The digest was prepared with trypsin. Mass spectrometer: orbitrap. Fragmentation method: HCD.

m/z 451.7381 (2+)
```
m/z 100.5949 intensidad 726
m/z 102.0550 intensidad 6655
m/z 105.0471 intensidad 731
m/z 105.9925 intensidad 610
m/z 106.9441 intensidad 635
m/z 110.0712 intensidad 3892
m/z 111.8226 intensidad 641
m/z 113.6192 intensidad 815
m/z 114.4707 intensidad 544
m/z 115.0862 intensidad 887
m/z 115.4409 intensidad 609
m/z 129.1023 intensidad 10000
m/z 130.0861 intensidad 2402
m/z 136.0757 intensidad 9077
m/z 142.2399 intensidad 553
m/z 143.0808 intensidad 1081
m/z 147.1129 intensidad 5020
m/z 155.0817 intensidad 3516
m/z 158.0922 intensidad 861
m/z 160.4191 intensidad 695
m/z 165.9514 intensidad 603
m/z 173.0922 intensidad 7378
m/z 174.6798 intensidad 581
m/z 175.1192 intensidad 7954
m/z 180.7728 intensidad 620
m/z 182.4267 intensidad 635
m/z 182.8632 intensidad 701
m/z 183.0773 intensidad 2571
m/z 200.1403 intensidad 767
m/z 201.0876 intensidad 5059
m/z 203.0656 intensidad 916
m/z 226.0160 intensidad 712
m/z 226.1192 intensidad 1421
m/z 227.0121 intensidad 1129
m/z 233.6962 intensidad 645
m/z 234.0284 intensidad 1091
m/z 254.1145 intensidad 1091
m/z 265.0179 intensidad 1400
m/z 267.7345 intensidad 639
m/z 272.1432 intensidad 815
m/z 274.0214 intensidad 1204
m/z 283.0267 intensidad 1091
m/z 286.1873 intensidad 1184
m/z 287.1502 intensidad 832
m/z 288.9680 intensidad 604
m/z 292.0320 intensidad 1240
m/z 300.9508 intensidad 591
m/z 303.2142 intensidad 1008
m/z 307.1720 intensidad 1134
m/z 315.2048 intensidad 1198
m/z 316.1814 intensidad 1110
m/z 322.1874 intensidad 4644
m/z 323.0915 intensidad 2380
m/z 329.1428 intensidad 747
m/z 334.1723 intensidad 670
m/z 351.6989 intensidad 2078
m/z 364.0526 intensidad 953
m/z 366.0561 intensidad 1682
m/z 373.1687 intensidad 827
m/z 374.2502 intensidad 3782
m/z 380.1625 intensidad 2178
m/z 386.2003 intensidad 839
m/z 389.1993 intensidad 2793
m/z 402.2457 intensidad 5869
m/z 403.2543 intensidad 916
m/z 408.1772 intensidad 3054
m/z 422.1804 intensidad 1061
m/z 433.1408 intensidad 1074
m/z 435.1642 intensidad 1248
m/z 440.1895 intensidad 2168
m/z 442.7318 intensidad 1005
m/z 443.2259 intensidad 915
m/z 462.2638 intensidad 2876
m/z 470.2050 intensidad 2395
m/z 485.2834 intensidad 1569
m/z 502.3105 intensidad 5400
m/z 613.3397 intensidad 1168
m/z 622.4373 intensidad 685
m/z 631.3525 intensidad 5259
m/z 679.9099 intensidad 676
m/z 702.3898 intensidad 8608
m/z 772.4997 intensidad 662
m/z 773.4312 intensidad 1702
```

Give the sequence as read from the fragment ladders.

Precursor m/z = 451.7381, charge = 2+, neutral mass = 901.462 Da.

y ions: C-terminus first, starting mass water plus a proton (19.018):
y1 175.1192: +156.1014 = R
y2 303.2142: +128.0950 = K
y3 374.2502: +71.0360 = A
y4 502.3105: +128.0603 = Q
y5 631.3525: +129.0420 = E
y6 702.3898: +71.0373 = A
y7 773.4312: +71.0414 = A
Whole peptide (MH+) minus the last y ion: 129.04 = E

It matches EAAEQAKR, which is 901.462 Da by calculation.

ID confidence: 99%
Assignments: 175.1192 y1, 303.2142 y2, 374.2502 y3, 502.3105 y4, 631.3525 y5, 316.1814 y5++, 702.3898 y6, 351.6989 y6++, 773.4312 y7, 201.0876 b2, 158.0922 y1-NH3, 286.1873 y2-NH3, 485.2834 y4-NH3, 613.3397 y5-H2O, 307.1720 y5-H2O++, 183.0773 b2-H2O, 254.1145 b3-H2O, 102.0550 a1, 173.0922 a2, 442.7318 parent-H2O++, 443.2259 parent-NH3++